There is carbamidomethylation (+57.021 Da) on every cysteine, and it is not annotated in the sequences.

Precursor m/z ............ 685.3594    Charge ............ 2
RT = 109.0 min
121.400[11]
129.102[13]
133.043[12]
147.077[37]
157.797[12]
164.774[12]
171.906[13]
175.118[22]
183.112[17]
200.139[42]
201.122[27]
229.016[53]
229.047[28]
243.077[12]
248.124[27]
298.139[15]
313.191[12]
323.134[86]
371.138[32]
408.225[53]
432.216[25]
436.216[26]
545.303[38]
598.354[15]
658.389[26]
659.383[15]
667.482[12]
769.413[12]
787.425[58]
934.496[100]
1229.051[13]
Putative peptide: (-17.03)-QPNIFEILQER (confidence 99%)
Modified residues: cyclisation to pyroglutamate on the N-terminus | Formula: C62H96N16O19 | Theoretical neutral mass: 1368.7038 Da | Precursor error: +0.4 ppm | Cleavages seen: 7 of 10 | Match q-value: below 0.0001 | From protein: E3 ubiquitin-protein ligase HECW2 (HECW2, Q9P2P5) | Protein positions: 1091-1101 | Taxon: Homo sapiens | Neutral mass: 1368.704 Da
Annotated peaks: 175.118 [y1 +R], 432.216 [y3 +QE], 545.303 [y4 +L], 658.389 [y5 +I], 787.425 [y6 +E], 934.496 [y7 +F], 323.134 [b3 +(-17.03)-QPN], 436.216 [b4 +I], 769.413 [y6-H2O], 408.225 [a4]

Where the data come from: The origin of the sample is Homo sapiens. Recorded for this sample: material: frontal cortex; clinical group: Alzheimer's disease. Protease for the digest: trypsin. Tandem mass spectra were obtained on Orbitrap Eclipse by means of HCD fragmentation.